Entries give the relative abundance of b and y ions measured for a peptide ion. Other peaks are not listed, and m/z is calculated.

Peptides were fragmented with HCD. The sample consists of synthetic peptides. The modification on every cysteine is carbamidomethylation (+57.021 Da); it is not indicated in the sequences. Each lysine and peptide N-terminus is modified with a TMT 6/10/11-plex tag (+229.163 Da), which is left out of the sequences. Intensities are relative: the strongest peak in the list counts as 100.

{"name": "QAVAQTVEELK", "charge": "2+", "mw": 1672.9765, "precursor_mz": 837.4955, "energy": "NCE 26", "peak_mz": [358.229,376.276,429.266,489.360,528.334,599.371,618.402,727.430,747.445,828.478,846.513,927.546,947.561,1056.589,1075.620,1146.657,1185.631,1245.725,1298.715,1316.762], "intensity": [58,58,50,42,88,43,33,37,34,100,22,22,33,23,27,64,27,26,22,37], "label": ["b1","y1","b2","y2","b3","b4","y3","b5","y4","b6","y5","b7","y6","b8","y7","y8","b9","y9","b10","y10"]}

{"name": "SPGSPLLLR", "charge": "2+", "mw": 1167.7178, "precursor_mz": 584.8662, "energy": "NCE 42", "peak_mz": [175.119,288.203,306.216,317.202,401.287,426.769,471.276,514.371,558.308,611.424,655.361,698.456,755.477,768.445,852.530,881.529], "intensity": [100,11,1,69,7,1,9,2,65,16,4,5,9,50,55,13], "label": ["y1","y2","y5++","b1","y3","y8++","b3","y4","b4","y5","b5","y6","y7","b6","y8","b7"]}

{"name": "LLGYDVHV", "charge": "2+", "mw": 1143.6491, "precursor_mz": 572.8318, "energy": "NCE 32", "peak_mz": [255.145,343.254,354.214,456.338,469.241,513.360,514.292,676.423,791.450,802.409,890.518], "intensity": [64,11,22,8,1,6,24,5,100,1,60], "label": ["y2","b1","y3","b2","y4","b3","b7++","b4","b5","y7","b6"]}

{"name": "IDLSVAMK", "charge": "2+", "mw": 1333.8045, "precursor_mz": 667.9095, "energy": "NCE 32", "peak_mz": [343.254,376.276,458.281,507.316,571.365,578.353,658.397,677.422,757.466,764.454,828.503,877.538,959.543,992.565], "intensity": [36,42,100,32,26,49,38,20,28,36,35,43,15,39], "label": ["b1","y1","b2","y2","b3","y3","b4","y4","b5","y5","b6","y6","b7","y7"]}

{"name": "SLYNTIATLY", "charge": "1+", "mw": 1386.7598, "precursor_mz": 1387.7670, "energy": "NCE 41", "peak_mz": [317.202,430.286,593.350,707.393,808.440,921.524,992.561], "intensity": [100,80,62,97,40,9,5], "label": ["b1","b2","b3","b4","b5","b6","b7"]}

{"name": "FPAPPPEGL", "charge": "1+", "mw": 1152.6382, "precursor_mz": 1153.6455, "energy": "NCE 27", "peak_mz": [377.239,415.219,474.291,512.271,545.328,609.324,642.381,680.361,777.414,965.529,1022.551], "intensity": [12,3,3,12,47,100,8,2,19,7,3], "label": ["b1","y4","b2","y5","b3","y6","b4","y7","y8","b7","b8"]}

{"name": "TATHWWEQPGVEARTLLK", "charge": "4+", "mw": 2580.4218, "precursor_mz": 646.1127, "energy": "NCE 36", "peak_mz": [320.684,331.218,376.276,402.255,413.724,438.277,465.819,489.360,503.303,506.764,530.340,571.285,579.874,602.444,608.385,635.314,640.362,656.911,720.940,785.462,826.441,878.501,930.630,971.541,1012.520,1059.672,1141.563,1269.621,1312.815], "intensity": [26,2,14,5,28,3,19,6,25,20,4,16,2,3,11,9,60,100,25,48,9,44,1,7,3,1,4,2,4], "label": ["b4++","b1","y1","b2","b5++","y10+++","y6++","y2","b3","b6++","y7++","b7++","y8++","y3","y9++","b8++","b4","y10++","y11++","y12++","b5","y13++","y6","y14++","b6","y7","b7","b8","y10"]}

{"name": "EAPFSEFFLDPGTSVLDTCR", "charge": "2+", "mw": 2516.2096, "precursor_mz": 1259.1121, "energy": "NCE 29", "peak_mz": [359.213,430.250,436.197,674.371,761.403,890.446,1037.514,1105.531,1184.583,1220.558,1297.667,1333.642,1412.694,1480.710], "intensity": [10,17,15,2,2,7,5,100,5,5,5,2,59,2], "label": ["b1","b2","y3","b4","b5","b6","b7","y10","b8","y11","b9","y12","b10","y13"]}